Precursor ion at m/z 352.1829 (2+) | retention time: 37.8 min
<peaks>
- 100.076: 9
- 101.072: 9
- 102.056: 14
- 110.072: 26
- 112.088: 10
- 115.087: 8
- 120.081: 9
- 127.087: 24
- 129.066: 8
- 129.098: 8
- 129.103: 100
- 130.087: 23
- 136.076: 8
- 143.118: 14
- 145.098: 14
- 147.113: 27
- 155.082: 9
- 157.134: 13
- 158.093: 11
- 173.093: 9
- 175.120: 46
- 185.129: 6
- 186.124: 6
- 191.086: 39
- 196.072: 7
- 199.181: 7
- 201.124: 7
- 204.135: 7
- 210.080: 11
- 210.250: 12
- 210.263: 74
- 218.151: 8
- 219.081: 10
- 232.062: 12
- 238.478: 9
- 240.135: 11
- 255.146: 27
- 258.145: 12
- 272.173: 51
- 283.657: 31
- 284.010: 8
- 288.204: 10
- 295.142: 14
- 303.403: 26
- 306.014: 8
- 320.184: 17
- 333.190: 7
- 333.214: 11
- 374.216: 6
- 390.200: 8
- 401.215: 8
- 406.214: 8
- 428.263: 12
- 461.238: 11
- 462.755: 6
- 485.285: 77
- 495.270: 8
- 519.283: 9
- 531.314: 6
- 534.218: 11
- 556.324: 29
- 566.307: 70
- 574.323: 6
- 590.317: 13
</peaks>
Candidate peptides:
  M(ox)AGGVPR (almost certain)
Formula: C28H50N10O9S
Intensity explained: 30%
Bonds covered: 5 of 6
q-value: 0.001
Protein match: FI04487p (Kyat, Q8SXC2)
Position in protein: 168-174
Protein's organism: Drosophila melanogaster
Measured neutral mass: 702.351 Da
Peak labels: 112.088 [Imm-R-NH3]; 155.082 [b2-CH4SO]; 158.093 [y1-NH3]; 175.120 [y1]; 191.086 [a2]; 219.081 [b2]; 255.146 [y2-NH3]; 272.173 [y2]; 320.184 [precursor-CH4SO++]; 428.263 [y4]; 485.285 [y5]; 556.324 [y6]

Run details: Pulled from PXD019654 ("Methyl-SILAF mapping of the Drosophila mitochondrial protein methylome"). Biological source: Drosophila melanogaster. The study maps mitochondrial protein methylation in Drosophila larvae using stable isotope labelling of amino acids in flies (methyl-SILAF) on holidic food. These runs appear to test whether folate species contribute methyl groups to proteins: larvae were fed heavy-labelled serine and total lysates were compared with a background run. The peptides come from proteins digested with trypsin. Ion dissociation was performed by HCD.